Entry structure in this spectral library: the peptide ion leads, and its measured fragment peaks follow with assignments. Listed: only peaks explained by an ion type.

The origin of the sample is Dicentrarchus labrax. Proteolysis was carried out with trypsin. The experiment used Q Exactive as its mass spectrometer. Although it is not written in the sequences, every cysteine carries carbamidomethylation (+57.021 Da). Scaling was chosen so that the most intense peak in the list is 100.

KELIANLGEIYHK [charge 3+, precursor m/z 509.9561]
110.071 93 Imm-H
129.102 67 y1-H2O
130.086 23 y1-NH3
136.076 44 Imm-Y
147.113 34 y1
186.087 19 int. AN
215.139 18 int. EL-CO
243.133 17 int. EL
258.144 21 b2
266.161 28 y2-H2O
284.171 60 y2
300.156 15 int. LGE
301.129 45 int. YH
371.228 22 b3
447.234 40 y3
484.312 45 b4
555.349 33 b5
560.318 34 y4
652.365 53 b6-NH3
669.392 48 b6
689.357 21 y5
746.382 100 y6
859.467 16 y7
Confidence in the match: 99%

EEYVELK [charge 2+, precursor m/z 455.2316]
72.082 57 Imm-V
84.045 43 Imm-E-H2O
84.081 29 Imm-K-NH3
86.097 91 Imm-L/I
102.055 27 a1
129.102 40 y1-H2O
130.086 32 y1-NH3
136.076 100 Imm-Y
147.113 52 y1
215.139 10 int. EL-CO
229.119 8 int. VE
231.097 14 a2
235.144 24 int. YV-CO
241.081 15 b2-H2O
242.186 5 y2-H2O
243.133 5 int. EL
259.091 5 b2
260.197 44 y2
263.139 13 int. YV
371.228 38 y3-H2O
389.239 25 y3
392.180 13 int. EYV
404.144 5 b3-H2O
488.308 27 y4
651.369 15 y5
Confidence in the match: 99%

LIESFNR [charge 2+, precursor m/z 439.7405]
86.097 100 Imm-L/I
120.081 9 Imm-F
175.119 8 y1
199.180 41 a2
215.139 2 int. IE-CO
227.175 7 b2
243.134 2 int. IE
272.135 4 y2-NH3
523.262 11 y4
634.294 4 y5-H2O
652.304 20 y5
765.389 2 y6
Confidence in the match: 95%

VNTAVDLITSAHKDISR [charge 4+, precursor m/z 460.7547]
145.097 22 int. TA-CO
173.092 18 int. TA
175.119 31 y1
201.124 24 int. IS
209.104 16 int. AH
214.119 26 b2
216.098 25 int. NT
229.119 15 int. DL
297.156 19 b3-H2O
315.166 18 b3
368.192 18 b4-H2O
375.236 47 y3
378.212 51 y6^2
386.204 18 b4
413.731 22 y7^2
457.246 38 y8^2
490.262 55 y4
507.771 100 y9^2
564.313 40 y10^2
582.291 16 b6-H2O
600.299 17 b6
618.358 85 y5
755.416 34 y6
913.487 24 y8
Confidence in the match: 99%